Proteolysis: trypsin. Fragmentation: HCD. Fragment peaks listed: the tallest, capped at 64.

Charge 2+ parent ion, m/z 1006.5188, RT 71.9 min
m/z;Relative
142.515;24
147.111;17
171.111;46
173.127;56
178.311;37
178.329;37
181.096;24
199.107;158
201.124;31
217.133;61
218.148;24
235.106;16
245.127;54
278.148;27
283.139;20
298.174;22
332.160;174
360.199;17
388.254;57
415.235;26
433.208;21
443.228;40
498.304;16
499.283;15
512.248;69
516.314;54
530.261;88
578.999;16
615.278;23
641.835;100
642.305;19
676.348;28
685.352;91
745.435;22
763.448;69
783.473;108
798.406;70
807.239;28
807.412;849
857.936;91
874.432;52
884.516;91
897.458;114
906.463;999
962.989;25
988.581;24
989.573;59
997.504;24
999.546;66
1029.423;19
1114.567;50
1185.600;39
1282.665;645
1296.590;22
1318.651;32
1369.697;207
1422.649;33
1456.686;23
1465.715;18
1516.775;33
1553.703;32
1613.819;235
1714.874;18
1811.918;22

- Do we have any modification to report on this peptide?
  No modification to report.

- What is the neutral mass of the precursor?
  M = (m/z − 1.00728) × 2 = 2011.023 Da.

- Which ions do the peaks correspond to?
  147.111 (y1 +K), 218.148 (y2 +A), 388.254 (y4 +GL), 516.314 (y5 +Q), 783.473 (y8 +PAV), 884.516 (y9 +T), 999.546 (y10 +D), 1114.567 (y11 +D), 1282.665 (y13 +PA), 641.835 (y13²⁺), 1369.697 (y14 +S), 685.352 (y14²⁺), 1516.775 (y15 +F), 1613.819 (y16 +P), 807.412 (y16²⁺), 1714.874 (y17 +T), 857.936 (y17²⁺), 1811.918 (y18 +P), 906.463 (y18²⁺), 201.124 (b2 +SI), 298.174 (b3 +P), 499.283 (y5-NH3), 676.348 (y14-H2O²⁺), 798.406 (y16-H2O²⁺), 897.458 (y18-H2O²⁺), 173.127 (a2), 171.111 (int AV), 181.096 (int PT-H2O), 199.107 (int PT), 217.133 (int PF-CO), 235.106 (int FS), 245.127 (int PF), 332.160 (int PFS), 433.208 (int TPFS), 443.228 (int PTPF), 530.261 (int PTPFS), 615.278 (int PFSPAD)

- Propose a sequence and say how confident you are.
  SIPTPFSPADDTPAVQGLAK
Probability correct: 99%

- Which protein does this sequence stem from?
  BY PROTMAP: gi|342320602|gb|EGU12541.1| Proteophosphoglycan 5 [Rhodotorula glutinis ATCC 204091] (FGENESH: predicted gene_1.31, A0A0K3C6S8, Rhodotorula toruloides), residues 1469 to 1488; it is shared, with other genes numbering 1.